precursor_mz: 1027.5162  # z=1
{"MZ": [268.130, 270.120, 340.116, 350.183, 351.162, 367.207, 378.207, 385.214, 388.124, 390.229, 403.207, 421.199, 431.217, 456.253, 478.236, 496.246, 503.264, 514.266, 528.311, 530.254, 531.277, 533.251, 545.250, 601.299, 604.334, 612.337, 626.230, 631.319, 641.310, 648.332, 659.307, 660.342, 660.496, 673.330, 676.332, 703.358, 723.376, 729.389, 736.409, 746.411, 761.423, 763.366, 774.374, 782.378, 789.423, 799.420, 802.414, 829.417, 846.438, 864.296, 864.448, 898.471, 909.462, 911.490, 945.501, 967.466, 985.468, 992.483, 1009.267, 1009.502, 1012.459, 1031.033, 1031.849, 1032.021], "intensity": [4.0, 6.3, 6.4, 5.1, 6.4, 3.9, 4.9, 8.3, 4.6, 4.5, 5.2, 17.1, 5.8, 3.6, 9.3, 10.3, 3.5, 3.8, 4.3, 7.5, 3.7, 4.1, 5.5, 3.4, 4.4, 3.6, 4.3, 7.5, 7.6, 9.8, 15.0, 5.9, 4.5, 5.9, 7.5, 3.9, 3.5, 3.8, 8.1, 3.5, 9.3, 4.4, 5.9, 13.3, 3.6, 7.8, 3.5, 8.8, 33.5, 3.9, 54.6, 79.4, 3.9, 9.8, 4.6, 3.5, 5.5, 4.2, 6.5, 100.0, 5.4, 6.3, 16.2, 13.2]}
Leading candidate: EVRAGYLGY [secure]
Elemental formula: C47H70N12O14 | Intensity explained: 48% | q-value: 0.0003 | Observed mass: 1026.509 Da | Residues the ladder does not order: G5-Y6
Peaks accounted for: b(3) 385.21, b(4) 456.25, b(5)-NH3 496.25, a(6) 648.33, b(6)-NH3 659.31, b(6) 676.33, a(7) 761.42, y(7)-NH3 782.38, b(7) 789.42, y(7) 799.42, b(8)-NH3 829.42, b(8) 846.44, y(8) 898.47, parent-H2O 1009.50

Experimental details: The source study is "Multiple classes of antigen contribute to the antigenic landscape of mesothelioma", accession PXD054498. organism=Homo sapiens. Sample details: material: pleural effusion cells; clinical group: epithelioid malignant pleural mesothelioma; extract: HLA class I peptides (W6/32 immunoprecipitation). No protease was used to prepare these peptides. The measurements were made on Bruker Daltonics timsTOF series.